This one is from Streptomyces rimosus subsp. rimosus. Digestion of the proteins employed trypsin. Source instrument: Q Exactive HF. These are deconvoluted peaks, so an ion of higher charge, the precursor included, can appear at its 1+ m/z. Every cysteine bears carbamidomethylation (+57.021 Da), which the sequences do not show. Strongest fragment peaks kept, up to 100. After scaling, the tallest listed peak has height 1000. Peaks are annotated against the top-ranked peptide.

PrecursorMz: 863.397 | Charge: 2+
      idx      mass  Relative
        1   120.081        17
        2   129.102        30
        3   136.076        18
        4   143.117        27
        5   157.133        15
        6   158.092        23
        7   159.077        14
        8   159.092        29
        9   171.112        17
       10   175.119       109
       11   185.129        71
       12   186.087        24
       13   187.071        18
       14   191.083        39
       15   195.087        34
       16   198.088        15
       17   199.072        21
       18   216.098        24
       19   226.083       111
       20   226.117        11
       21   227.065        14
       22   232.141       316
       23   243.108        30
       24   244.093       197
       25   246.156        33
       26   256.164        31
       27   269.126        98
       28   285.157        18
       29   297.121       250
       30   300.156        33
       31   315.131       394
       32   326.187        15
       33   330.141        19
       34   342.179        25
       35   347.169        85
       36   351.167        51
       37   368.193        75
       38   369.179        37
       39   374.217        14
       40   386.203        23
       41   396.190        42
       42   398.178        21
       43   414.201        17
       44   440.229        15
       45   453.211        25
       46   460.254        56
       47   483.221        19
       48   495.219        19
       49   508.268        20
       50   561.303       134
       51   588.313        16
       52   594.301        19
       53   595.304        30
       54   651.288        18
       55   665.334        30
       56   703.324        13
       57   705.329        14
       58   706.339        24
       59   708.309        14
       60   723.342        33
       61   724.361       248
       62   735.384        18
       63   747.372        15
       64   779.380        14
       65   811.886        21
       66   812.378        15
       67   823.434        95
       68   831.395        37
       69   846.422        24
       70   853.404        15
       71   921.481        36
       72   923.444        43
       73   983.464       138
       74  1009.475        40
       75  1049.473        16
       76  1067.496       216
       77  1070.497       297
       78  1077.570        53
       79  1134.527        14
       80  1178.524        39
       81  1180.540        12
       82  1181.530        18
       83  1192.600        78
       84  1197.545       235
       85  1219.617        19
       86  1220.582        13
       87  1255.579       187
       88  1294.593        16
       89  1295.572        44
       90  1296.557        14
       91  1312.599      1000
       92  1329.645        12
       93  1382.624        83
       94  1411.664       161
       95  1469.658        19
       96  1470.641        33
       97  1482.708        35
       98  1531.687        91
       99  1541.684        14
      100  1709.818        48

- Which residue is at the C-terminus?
  Arginine, i.e. R.

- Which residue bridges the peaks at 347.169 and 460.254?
  Gap: 113.085 | Match: leucine or isoleucine (L/I) | Residue mass: 113.084

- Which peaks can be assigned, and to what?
  m/z 175.119: y(1) +R
m/z 232.141: y(2) +G
m/z 347.169: y(3) +D
m/z 460.254: y(4) +L
m/z 561.303: y(5) +T
m/z 724.361: y(6) +Y
m/z 823.434: y(7) +V
m/z 983.464: y(8) +C
m/z 1070.497: y(9) +S
m/z 1255.579: y(11) +GQ
m/z 1312.599: y(12) +G
m/z 1411.664: y(13) +V
m/z 706.339: y(13)^2
m/z 1482.708: y(14) +A
m/z 244.093: b(2) +EN
m/z 315.131: b(3) +A
m/z 414.201: b(4) +V
m/z 158.092: y(1)-NH3
m/z 330.141: y(3)-NH3
m/z 1180.540: y(10)-H2O
m/z 1181.530: y(10)-NH3
m/z 1294.593: y(12)-H2O
m/z 1295.572: y(12)-NH3
m/z 226.083: b(2)-H2O
m/z 227.065: b(2)-NH3
m/z 297.121: b(3)-H2O
m/z 396.190: b(4)-H2O
m/z 453.211: b(5)-H2O
m/z 216.098: a(2)
m/z 386.203: a(4)
m/z 143.117: internal AV-CO
m/z 171.112: internal AV
m/z 186.087: internal NA
m/z 243.108: internal GGQ
m/z 285.157: internal NAV
m/z 342.179: internal NAVG
m/z 136.076: imm Y

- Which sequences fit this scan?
  1. ENAVGGQSCVYTLDGR - very high

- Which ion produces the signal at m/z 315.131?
  At m/z 315.131: b(3), corresponding to the first 3 residues (ENA), charge 1+.

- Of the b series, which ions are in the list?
  b2, b3 and b4.

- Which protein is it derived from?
  2OG-Fe dioxygenase family protein (SRIMR7_09500, A0ABY3YYJ8), residues 191 to 206.

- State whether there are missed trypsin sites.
  Count: 0.